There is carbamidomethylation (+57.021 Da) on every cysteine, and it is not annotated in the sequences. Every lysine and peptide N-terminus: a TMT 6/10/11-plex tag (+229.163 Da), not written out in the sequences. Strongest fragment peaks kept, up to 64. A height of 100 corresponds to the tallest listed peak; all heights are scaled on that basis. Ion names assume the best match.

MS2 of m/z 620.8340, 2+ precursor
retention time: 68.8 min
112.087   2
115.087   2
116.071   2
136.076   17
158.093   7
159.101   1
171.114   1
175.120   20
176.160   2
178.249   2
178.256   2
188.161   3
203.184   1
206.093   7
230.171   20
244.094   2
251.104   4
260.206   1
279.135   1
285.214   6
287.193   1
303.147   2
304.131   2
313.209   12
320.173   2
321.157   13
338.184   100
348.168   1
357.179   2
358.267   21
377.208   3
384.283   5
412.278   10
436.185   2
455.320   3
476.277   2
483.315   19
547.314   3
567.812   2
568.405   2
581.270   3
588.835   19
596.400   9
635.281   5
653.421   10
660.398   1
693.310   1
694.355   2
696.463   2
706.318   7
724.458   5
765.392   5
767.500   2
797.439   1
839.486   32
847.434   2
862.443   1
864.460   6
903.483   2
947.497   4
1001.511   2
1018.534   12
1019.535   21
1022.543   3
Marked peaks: y1 175.120, y2 338.184, y5 581.270, y6 694.355, y7 765.392, y8 864.460, b1 377.208, b2 476.277, b3 547.314, b4 660.398, b7 903.483, y1-NH3 158.093, y2-H2O 320.173, y2-NH3 321.157, y3-NH3 436.185, y8-NH3 847.434, b2-CH4SO 412.278, b3-CH4SO 483.315, b4-CH4SO 596.400, b5-CH4SO 653.421, b6-CH4SO 724.458, b7-CH4SO 839.486, prec-CH4SO^2 588.835, int(GAD) 244.094, int(LGAD) 357.179, Imm-R-NH3 112.087, Imm-Y 136.076, whole tag 230.171
Best match: M(ox)VALGADYR (near certain, 99%)
Elemental formula: C51[13C]4H90N13[15N]O16S | Theoretical neutral mass: 1239.6484 Da | Precursor mass error: +4.0 ppm | Share of listed intensity explained: 68% | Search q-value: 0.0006 | From protein: Phosphoribosylformylglycinamidine synthase (Dhaf_1471, B8FNZ8) | Protein positions: 762-770 | Taxon: Desulfitobacterium hafniense

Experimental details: Sample origin: Desulfitobacterium hafniense DCB-2. The sample: strain: DCB-2; material: cells; extract: OFF-Gel peptide fraction; fraction: 06. Digestion of the proteins employed trypsin. For these measurements the instrument was Orbitrap Fusion Lumos and fragmentation was done by HCD.